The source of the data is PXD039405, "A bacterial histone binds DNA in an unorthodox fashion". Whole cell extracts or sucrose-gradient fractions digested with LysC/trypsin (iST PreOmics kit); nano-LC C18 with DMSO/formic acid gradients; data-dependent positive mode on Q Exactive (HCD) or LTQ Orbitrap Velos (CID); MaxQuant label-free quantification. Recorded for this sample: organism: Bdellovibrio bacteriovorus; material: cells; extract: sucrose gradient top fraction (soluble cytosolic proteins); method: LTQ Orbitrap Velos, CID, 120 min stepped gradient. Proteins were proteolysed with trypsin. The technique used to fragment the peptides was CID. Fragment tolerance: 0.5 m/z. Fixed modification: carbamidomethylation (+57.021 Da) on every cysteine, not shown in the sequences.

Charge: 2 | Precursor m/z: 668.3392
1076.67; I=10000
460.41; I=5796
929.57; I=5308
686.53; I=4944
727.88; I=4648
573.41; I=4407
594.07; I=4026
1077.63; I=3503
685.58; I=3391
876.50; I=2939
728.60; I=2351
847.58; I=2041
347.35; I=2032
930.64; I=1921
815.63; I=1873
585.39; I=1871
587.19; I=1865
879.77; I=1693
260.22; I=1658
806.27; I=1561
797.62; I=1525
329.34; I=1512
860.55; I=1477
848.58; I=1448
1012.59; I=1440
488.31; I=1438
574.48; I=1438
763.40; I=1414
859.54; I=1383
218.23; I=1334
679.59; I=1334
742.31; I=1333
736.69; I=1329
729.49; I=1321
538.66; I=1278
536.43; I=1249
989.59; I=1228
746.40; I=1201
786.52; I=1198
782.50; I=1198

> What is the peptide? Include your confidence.
MQM[Oxidation]NEIILEAK (99%)

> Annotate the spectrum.
218.23 y2, 347.35 y3, 460.41 y4, 573.41 y5, 686.53 y6, 815.63 y7, 929.57 y8, 1076.67 y9, 260.22 b2, 763.40 b6, 876.50 b7, 989.59 b8, 329.34 y3-H2O, 594.07 y10-H2O++, 746.40 b6-NH3, 859.54 b7-NH3, 574.48 y5 iso1, 930.64 y8 iso1, 1077.63 y9 iso1

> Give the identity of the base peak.
The m/z 1076.67 peak is y9, meaning the last 9 residues (MNEIILEAK), charge 1+.